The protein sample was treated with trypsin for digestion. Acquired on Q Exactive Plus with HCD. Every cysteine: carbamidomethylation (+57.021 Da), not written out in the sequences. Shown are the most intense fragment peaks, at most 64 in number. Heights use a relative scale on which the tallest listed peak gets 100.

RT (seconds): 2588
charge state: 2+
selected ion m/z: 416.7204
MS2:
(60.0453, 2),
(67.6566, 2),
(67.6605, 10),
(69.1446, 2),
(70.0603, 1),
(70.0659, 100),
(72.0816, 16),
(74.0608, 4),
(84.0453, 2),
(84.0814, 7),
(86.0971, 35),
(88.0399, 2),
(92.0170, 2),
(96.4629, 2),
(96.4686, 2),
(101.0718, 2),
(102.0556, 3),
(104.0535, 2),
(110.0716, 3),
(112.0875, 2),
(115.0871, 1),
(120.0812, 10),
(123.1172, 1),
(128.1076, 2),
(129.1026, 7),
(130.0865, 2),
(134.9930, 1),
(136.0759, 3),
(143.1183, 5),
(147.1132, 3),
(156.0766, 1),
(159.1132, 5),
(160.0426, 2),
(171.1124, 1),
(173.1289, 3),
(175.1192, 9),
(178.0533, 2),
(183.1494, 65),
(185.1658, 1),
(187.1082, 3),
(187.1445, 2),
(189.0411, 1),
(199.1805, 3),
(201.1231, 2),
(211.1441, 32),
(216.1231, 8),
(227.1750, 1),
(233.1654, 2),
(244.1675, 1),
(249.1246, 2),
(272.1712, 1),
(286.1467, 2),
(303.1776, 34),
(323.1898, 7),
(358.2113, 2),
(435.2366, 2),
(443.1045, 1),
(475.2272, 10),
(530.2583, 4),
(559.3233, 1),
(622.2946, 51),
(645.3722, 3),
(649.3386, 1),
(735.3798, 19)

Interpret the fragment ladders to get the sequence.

The 2+ precursor ion, m/z 416.7204, has neutral mass 831.426 Da.

y series from the C-terminal end, starting value H2O + H+ (19.018):
y1 175.1192: +156.1014 = R
y2 303.1776: +128.0584 = Q
y4 475.2272: +172.0496 = a gap that may be D + G (this step gives no order)
y5 622.2946: +147.0674 = F
y6 735.3798: +113.0852 = L/I
Gap from the last y ion to MH+: 97.05 = P

b series, reading in from the N-terminus, initial value a proton (1.007):
b2 211.1441: +210.1368 = a gap that may be L/I + P (this step gives no order)
b3 358.2113: +147.0672 = F
b5 530.2583: +172.0470 = a gap that may be D + G (this step gives no order)
Taking water and the last b ion from MH+ leaves 284.16 = a gap that may be Q + R (this step gives no order)

The steps fix PLF{172.0470}QR, where a mass stands for residues that they leave open. I and L are not distinguished.

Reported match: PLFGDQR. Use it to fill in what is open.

GD accounts for the 172.0470 gap (calc. 172.048).
Peptide mass: 831.424 Da (calculated).

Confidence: probable, 95%
Matched peaks: imm(P) = 70.0659, imm(Q-NH3) = 84.0453, imm(L/I) = 86.0971, imm(D) = 88.0399, imm(Q) = 101.0718, imm(R-NH3) = 112.0875, imm(F) = 120.0812, y1 = 175.1192, a2 = 183.1494, b2 = 211.1441, y2 = 303.1776, b3 = 358.2113, y4 = 475.2272, b5 = 530.2583, y5 = 622.2946, y6 = 735.3798